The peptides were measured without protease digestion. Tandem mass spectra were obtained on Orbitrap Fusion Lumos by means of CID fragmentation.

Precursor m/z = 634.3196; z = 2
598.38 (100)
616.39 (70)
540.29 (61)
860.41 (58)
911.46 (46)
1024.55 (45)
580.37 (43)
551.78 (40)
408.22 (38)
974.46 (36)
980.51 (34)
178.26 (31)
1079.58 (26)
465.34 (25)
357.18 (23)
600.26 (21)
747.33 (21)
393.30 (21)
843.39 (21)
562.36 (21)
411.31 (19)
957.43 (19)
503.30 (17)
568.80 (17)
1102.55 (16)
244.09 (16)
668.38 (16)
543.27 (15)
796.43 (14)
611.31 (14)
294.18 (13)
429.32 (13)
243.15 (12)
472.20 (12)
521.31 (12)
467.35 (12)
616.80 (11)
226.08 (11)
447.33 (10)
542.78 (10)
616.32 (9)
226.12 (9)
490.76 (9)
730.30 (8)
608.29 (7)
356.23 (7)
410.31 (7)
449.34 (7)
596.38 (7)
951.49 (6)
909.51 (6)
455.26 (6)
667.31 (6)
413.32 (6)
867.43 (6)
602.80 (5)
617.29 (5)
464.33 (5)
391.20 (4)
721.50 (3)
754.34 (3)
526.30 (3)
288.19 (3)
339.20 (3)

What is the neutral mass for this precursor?
Mass (neutral) 1266.625 Da, computed as (m/z − 1.00728) × 2.

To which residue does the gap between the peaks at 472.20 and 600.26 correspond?
The gap comes to 128.06. The residue that fits is glutamine (Q), residue mass 128.06.

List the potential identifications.
NELDQFINKF
Confidence in the match: firm

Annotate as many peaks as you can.
ion	m/z
y2+	294.18
y3+	408.22
y4+	521.31
y5+	668.38
y6+	796.43
y7+	911.46
y8+	1024.55
b2+	244.09
b3+	357.18
b4+	472.20
b5+	600.26
b6+	747.33
b7+	860.41
b8+	974.46
b9+	1102.55
b9++	551.78
y3-NH3+	391.20
y4-H2O+	503.30
b2-H2O+	226.08
b6-NH3+	730.30
b7-NH3+	843.39
b8-NH3+	957.43
b9-H2O++	542.78
b9-NH3++	543.27
int. NK	243.15
int. INK	356.23
Looks chimeric with: KLM[Oxidation]DYSLLVGI (2+), giving y3+ 288.19, b5+ 667.31, b6+ 754.34, b7+ 867.43, b8+ 980.51, b9+ 1079.58